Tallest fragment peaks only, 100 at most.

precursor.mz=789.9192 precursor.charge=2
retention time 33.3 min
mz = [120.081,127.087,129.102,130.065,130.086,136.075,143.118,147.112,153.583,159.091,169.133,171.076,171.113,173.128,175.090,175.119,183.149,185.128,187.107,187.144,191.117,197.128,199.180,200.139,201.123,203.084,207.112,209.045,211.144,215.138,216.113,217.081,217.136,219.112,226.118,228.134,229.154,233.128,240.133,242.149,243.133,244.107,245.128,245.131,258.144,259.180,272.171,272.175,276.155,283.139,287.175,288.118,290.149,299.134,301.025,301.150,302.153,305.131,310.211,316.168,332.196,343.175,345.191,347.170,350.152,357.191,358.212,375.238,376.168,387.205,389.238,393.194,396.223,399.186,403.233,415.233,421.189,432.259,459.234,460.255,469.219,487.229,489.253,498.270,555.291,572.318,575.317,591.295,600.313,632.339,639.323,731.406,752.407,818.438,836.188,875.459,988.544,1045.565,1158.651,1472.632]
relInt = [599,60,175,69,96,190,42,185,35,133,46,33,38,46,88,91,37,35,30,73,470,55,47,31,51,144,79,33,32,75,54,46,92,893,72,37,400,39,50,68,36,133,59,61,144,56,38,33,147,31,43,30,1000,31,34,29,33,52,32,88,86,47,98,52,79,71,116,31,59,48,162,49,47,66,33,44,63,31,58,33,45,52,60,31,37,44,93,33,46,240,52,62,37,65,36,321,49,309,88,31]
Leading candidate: AFAMLGIGSVGWIEK - high, 99%
Formula: C74H115N17O19S; Monoisotopic mass: 1577.8276 Da; Error: -2.4 ppm; Explained intensity: 66%; Bonds covered: 13 of 14; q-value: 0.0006; Precursor neutral mass: 1577.824 Da; Residues whose order the peaks leave open: A1-F2
Identified fragments:
mz,ion
120.08,imm F
129.10,y1-H2O
130.09,y1-NH3
143.12,LG-CO internal
147.11,y1
159.09,imm W
171.11,LG internal
175.09,AM-CO internal
187.11,SV internal
191.12,a2
203.08,AM internal
215.14,IE-CO internal
216.11,GW-CO internal
217.14,ML-CO internal
219.11,b2
228.13,GIG internal
243.13,IE internal
244.11,GW internal
245.13,ML internal
258.14,y2-H2O
276.16,y2
290.15,b3
301.15,GSVG internal
302.15,MLG internal
316.17,AML internal
343.18,VGW internal
350.15,FAM internal
357.19,GWI internal
389.24,y3
393.19,a4
421.19,b4
575.32,y4
591.30,b6
632.34,y5
731.41,y6
818.44,y7
875.46,y8
988.54,y9
1045.57,y10
1158.65,y11

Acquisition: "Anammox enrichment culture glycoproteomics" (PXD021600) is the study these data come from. Organisms in this study: Candidatus Kuenenia stuttgartensis and Candidatus Brocadia sapporoensis. Experimental condition: material: enrichment culture biomass. Peptides were generated by digestion with trypsin. The fragmentation method was HCD, and the measurements were made on Q Exactive.